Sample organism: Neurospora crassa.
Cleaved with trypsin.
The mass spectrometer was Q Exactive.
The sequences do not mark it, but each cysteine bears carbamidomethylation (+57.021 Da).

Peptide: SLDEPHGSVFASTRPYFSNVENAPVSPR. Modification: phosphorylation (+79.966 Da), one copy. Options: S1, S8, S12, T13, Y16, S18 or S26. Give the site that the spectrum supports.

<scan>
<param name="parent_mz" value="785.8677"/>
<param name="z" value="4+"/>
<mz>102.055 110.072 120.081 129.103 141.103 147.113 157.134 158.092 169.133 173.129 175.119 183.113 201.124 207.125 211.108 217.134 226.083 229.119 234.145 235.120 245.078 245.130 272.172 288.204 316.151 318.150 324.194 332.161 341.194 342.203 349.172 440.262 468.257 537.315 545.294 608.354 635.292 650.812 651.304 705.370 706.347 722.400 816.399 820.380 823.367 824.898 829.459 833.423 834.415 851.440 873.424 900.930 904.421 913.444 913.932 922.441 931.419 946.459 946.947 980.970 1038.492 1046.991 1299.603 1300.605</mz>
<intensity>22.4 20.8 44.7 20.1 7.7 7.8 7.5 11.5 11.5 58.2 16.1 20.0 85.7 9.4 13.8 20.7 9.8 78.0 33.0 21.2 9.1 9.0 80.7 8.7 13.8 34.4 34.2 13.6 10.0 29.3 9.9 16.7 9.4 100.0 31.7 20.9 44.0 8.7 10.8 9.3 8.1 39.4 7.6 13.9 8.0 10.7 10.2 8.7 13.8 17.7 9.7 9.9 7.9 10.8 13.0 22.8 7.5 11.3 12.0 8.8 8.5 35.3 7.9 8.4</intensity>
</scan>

Localization to S26 is in line with y(5)^2+ at 318.150, y(5) at 635.292 and b(19)^2+ at 1046.991; localization to S18 is not. The assignment to S26 agrees with y(5)^2+ at 318.150, y(5) at 635.292 and b(19)^2+ at 1046.991, while the assignment to Y16 does not. y(5)^2+ at 318.150, y(5) at 635.292 and b(19)^2+ at 1046.991 will fit S26 but will not fit T13. Position of the modification: S26. Written out: SLDEPHGSVFASTRPYFSNVENAPVS(ph)PR.

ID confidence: 0.99
Annotation: 175.119 is y(1) +R, 272.172 is y(2) +P, 635.292 is y(5) +PVS(ph), 318.150 is y(5)^2+, 820.380 is y(7) +NA, 201.124 is b(2) +SL, 316.151 is b(3) +D, 823.367 is b(8), 946.459 is b(17)^2+, 1046.991 is b(19)^2+ +SN, 158.092 is y(1)-NH3, 341.194 is y(3)-H3PO4, 440.262 is y(4)-H3PO4, 537.315 is y(5)-H3PO4, 608.354 is y(6)-H3PO4, 722.400 is y(7)-H3PO4, 851.440 is y(8)-H3PO4, 183.113 is b(2)-H2O, 904.421 is b(9)-H2O, 980.970 is b(18)-H2O^2+, 173.129 is a(2), 207.125 is internal PH-CO, 229.119 is internal LD, 235.120 is internal PH, 245.078 is internal DE, 102.055 is immonium E, 110.072 is immonium H, 120.081 is immonium F